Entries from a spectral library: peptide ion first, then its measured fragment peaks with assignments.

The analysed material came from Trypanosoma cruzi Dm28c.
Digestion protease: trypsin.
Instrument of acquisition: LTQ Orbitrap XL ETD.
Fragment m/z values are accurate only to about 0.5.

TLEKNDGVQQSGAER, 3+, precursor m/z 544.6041
187.11 12
215.11 16 "b2"
272.20 13
370.48 22
371.31 10
374.22 11
379.42 37 "b7++ or y7-H2O++"
380.22 9
388.38 25 "y7++"
415.34 18
416.29 10
420.46 12
429.35 13
432.24 44 "y4"
433.24 12 "y4 iso1"
456.37 10
457.31 10
466.31 9 "y9++"
477.14 10
480.55 12
481.43 17
482.26 13
483.29 10
484.58 22
485.30 11
486.37 11
488.52 11
492.51 10
493.40 36 "b9++"
497.33 11
498.43 20
499.36 24
500.28 26
501.37 15
502.52 11
504.40 17
507.64 9
508.47 17
509.31 34
510.37 24
511.33 10
512.46 19
513.42 68
514.43 20
515.38 24
516.32 20
517.49 22
518.44 15
519.28 66 "y5"
520.31 15 "y5 iso1"
600.91 20 "b11++"
629.41 11 "b12++ or y6-H2O"
647.33 49 "y6"
648.41 16 "y6 iso1"
700.59 31
701.48 20
709.47 100 "y13++"
710.37 18
758.37 26 "b7"
759.46 15 "b7 iso1"
771.39 17
775.37 23 "y7"
857.47 37 "b8"
858.54 13 "b8 iso1"
Chance of being right: 0.99

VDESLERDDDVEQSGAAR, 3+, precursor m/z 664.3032
374.29 43 "y4"
402.23 20
416.27 17
461.23 80 "y5"
462.32 22 "y5 iso1"
514.33 28
571.41 18
572.29 27 "y6-NH3"
575.29 19
578.53 22
579.44 33
582.51 20
583.39 28
587.87 57 "b10++"
589.33 84 "y6"
590.27 37 "y6 iso1"
592.28 19
593.34 18
600.45 25
601.34 29
607.34 19
612.15 18
618.22 39
619.33 34
620.29 58
621.38 36
623.53 42
624.52 27
627.46 17
628.45 41
629.38 59
630.28 34
631.39 37 "y17+++"
632.42 24
633.45 19
634.44 27
635.57 26
636.47 29
637.37 46 "b11++"
638.58 18
700.30 19 "y7-H2O"
701.59 37
702.55 17
710.40 19
718.28 100 "y7"
719.32 35 "y7 iso1"
724.50 43 "y13++"
765.96 38 "b13++"
780.63 29
781.33 22 "y14++"
794.65 32
800.99 17
809.57 28 "b14++"
810.55 26
824.62 50 "y15++"
829.35 21 "b7"
874.69 18
880.07 25 "y16-H2O++"
888.80 43 "y16++"
889.54 55
896.86 21
900.48 29
1174.38 30 "b10"
1273.58 18 "b11"
Chance of being right: 0.99

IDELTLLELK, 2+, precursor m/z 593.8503
183.16 4
201.06 6 "a2"
229.05 16 "b2"
245.08 4
260.21 6 "y2"
340.22 5 "b3-H2O"
355.06 5
356.01 5
358.11 30 "b3"
359.20 5 "b3 iso1"
371.18 13 "y3-H2O"
372.27 5
389.23 17 "y3"
425.20 17
441.21 9
443.29 5 "a4"
453.19 7 "b4-H2O"
471.24 21 "b4"
472.36 7 "b4 iso1"
479.47 5
482.32 4
502.28 35 "y4"
503.26 9 "y4 iso1"
518.44 4
522.12 4
536.38 5
547.36 5
548.32 7
549.28 4
552.31 5
553.47 4
554.29 21 "b5-H2O"
557.26 4
558.20 11
559.08 5
561.19 5
562.26 4
565.20 5
566.43 7
615.41 35 "y5"
616.50 13 "y5 iso1"
654.81 5
660.43 4
663.42 7
667.45 8 "b6-H2O"
669.41 4
685.35 14 "b6"
686.38 5 "b6 iso1"
716.41 100 "y6"
717.48 36 "y6 iso1"
720.14 13
776.58 27
777.45 12
780.49 7 "b7-H2O"
798.63 8
829.49 37 "y7"
830.55 15 "y7 iso1"
909.27 8
940.53 6 "y8-H2O"
958.52 54 "y8"
959.55 19 "y8 iso1"
1040.56 5 "b9"
1073.57 19 "y9"
1074.57 12 "y9 iso1"
Chance of being right: 0.99